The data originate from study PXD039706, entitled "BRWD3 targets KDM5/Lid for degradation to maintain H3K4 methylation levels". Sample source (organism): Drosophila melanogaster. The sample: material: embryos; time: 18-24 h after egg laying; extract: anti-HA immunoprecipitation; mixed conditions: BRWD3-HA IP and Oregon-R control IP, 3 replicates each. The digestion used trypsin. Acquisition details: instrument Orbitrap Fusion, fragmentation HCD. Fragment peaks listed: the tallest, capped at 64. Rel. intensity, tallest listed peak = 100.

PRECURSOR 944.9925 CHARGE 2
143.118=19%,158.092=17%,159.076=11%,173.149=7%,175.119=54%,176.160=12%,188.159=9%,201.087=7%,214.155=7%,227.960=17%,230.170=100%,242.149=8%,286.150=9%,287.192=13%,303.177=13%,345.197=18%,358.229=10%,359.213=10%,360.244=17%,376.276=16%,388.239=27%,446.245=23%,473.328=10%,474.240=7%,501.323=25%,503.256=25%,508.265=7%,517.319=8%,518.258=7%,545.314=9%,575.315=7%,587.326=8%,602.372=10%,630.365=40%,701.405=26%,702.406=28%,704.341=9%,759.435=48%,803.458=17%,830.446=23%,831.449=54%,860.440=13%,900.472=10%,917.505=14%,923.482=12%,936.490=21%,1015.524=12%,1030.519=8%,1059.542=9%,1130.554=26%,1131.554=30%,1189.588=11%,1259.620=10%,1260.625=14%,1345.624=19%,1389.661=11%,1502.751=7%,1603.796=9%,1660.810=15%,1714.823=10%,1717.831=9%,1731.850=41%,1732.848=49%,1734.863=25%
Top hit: [+229.1629]-GTLEAENADLATE[+57.0215]LR
How sure: 70%
Close rivals: none of these - 30%
Ion assignments: y1 175.119; y4 575.315; y6 759.435; y9 1059.542; y11 1259.620; b1 287.192; b2 388.239; b3 501.323; b4 630.365; b5 701.405; b6 830.446; b8 1015.524; b9 1130.554; y1-NH3 158.092; a2 360.244; a3 473.328; a4 602.372; intact tag 230.170; b9 M+1 1131.554; y11 M+1 1260.625